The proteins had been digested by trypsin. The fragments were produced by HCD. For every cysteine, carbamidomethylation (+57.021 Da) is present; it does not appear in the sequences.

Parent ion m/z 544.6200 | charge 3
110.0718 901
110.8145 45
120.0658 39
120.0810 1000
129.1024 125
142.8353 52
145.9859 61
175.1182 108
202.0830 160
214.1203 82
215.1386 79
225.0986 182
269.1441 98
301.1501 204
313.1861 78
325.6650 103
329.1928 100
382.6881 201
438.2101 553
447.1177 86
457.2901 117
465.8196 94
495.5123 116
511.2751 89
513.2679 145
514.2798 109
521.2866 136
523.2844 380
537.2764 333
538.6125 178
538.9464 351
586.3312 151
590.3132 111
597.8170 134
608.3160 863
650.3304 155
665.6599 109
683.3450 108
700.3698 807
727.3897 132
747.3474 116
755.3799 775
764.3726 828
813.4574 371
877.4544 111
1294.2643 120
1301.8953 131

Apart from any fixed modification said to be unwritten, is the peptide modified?
Yes. Modification entry: oxidation on M12.

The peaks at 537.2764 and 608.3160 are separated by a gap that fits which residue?
The separation is 71.0396, consistent with alanine (A) at residue mass 71.0371.

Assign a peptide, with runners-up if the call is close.
HSNVVAFINEKM[+15.9949]AR
Assignment confidence: probable, 90%

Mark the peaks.
immonium H 110.07, immonium F 120.08, y1 175.12, int(SN) 202.08, int(NV) 214.12, b2 225.10, b5++ 269.14, int(SNV) 301.15, int(NVV) 313.19, y5++ 325.67, y3-CH4SO 329.19, y6++ 382.69, b4 438.21, y4-CH4SO 457.29, y4 521.29, precursor-CH4SO+++ 523.28, b5 537.28, precursor-H2O+++ 538.61, precursor-NH3+++ 538.95, y5-CH4SO 586.33, b6-H2O 590.31, y10++ 597.82, b6 608.32, y5 650.33, y6-CH4SO 700.37, a7 727.39, y6-NH3 747.35, b7 755.38, y6 764.37, y7-CH4SO 813.46, y7 877.45